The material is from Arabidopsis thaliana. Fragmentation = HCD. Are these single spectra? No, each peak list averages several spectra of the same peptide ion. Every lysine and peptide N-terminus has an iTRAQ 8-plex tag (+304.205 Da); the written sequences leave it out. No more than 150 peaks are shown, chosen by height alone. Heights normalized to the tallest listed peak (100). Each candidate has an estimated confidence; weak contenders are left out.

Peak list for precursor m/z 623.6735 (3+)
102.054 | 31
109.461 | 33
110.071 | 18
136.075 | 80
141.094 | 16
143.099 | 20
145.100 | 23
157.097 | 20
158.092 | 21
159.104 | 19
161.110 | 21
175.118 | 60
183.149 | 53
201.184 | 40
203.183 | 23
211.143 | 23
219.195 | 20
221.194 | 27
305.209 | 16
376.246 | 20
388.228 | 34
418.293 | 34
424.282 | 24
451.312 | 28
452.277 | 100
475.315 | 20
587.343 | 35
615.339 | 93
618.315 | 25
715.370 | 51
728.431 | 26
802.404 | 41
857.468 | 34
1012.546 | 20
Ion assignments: 102.054 (imm. E) | 136.075 (imm. Y) | 158.092 (y1-NH3) | 159.104 (y3^2+) | 175.118 (y1) | 183.149 (internal PL-CO) | 211.143 (internal PL) | 305.209 (intact tag) | 388.228 (y4) | 424.282 (a1) | 452.277 (b1) | 587.343 (a2) | 615.339 (b2) | 618.315 (y6) | 715.370 (y7) | 728.431 (b3) | 802.404 (y8) | 857.468 (b4) | 1012.546 (y10)
Peptide call: FYIQ(+0.98)PLSPTEAAAR [confident, 99%]
Molecular formula: C79[13C]7H133N20[15N]O25
Monoisotopic mass: 1867.9987 Da
Backbone bonds with an ion: 10 of 13
From protein: Oxygen-evolving enhancer protein 3-2, chloroplastic (PSBQ2, Q41932)
Residues: 119-132
Stretches of unproven order: P5-L6, T9-E10